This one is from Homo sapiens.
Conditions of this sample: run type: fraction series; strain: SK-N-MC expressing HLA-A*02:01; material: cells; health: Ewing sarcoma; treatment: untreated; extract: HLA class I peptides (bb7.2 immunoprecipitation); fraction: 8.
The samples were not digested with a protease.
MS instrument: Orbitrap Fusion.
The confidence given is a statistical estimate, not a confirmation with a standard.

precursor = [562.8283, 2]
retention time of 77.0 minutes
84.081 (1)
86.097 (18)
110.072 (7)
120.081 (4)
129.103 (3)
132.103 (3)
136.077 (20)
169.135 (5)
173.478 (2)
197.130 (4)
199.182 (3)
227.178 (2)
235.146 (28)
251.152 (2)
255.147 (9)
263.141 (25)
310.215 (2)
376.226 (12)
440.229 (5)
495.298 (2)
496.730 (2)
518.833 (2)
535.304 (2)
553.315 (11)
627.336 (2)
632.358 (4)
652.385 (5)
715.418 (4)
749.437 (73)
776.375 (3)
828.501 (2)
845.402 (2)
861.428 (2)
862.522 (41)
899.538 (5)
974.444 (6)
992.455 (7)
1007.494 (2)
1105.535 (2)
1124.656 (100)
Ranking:
1) YVLPVLGQHV (0.99)
Mods: none
Calculated monoisotopic mass: 1123.6390 Da
Bond coverage: 6 of 9
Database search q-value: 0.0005
Measured neutral mass: 1123.642 Da
Residues the ladder does not order: Y1-V2, G7-Q8, H9-V10
What each peak is: immonium L/I (86.097), immonium H (110.072), immonium Y (136.077), int(PV-CO) (169.135), int(PV) (197.130), a2 (235.146), y2 (255.147), b2 (263.141), int(VLP) (310.215), b3 (376.226), y4 (440.229), int(PVLGQ) (495.298), y5 (553.315), int(PVLGQH) (632.358), y6 (652.385), y7 (749.437), y8 (862.522), parent (1124.656)